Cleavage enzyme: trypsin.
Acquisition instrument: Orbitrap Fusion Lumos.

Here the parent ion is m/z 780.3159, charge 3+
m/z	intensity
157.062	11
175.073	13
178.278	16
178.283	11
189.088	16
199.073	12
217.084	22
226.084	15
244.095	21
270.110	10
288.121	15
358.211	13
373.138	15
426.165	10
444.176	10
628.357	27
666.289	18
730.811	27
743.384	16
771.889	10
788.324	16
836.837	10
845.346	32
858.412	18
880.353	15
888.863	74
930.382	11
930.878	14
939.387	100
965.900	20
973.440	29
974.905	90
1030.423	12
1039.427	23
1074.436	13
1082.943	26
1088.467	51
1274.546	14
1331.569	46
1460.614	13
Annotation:
939.387,y16^2+
974.905,y17^2+
888.863,y15^2+
1088.467,y9
1331.569,y11
845.346,y14^2+
973.440,y8
628.357,y5
730.811,y12^2+
1082.943,y19^2+
1039.427,y18^2+
217.084,int SE
244.095,b3-H2O
965.900,y17-H2O^2+
858.412,y7
666.289,y11^2+
743.384,y6
189.088,int TS
788.324,y13^2+
373.138,b4-H2O
288.121,int SEA
880.353,y15-NH3^2+
930.878,y16-NH3^2+
1274.546,y10
175.073,b2
1460.614,y12
1074.436,y19-NH3^2+
358.211,y3
199.073,int SE-H2O
1030.423,y18-H2O^2+
930.382,y16-H2O^2+
157.062,b2-H2O
836.837,y14-NH3^2+
270.110,int SEA-H2O
444.176,b5-H2O
First choice: SSSEATSNDEGWDDDDNRPNK
ID confidence: secure, 99%
Could also be: -
PTMs: none | Calculated mass: 2337.9218 Da | Precursor mass error: +1.8 ppm | Share of listed intensity explained: 93% | Backbone bonds with an ion: 16 of 20 | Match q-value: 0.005 | Neutral mass: 2337.926 Da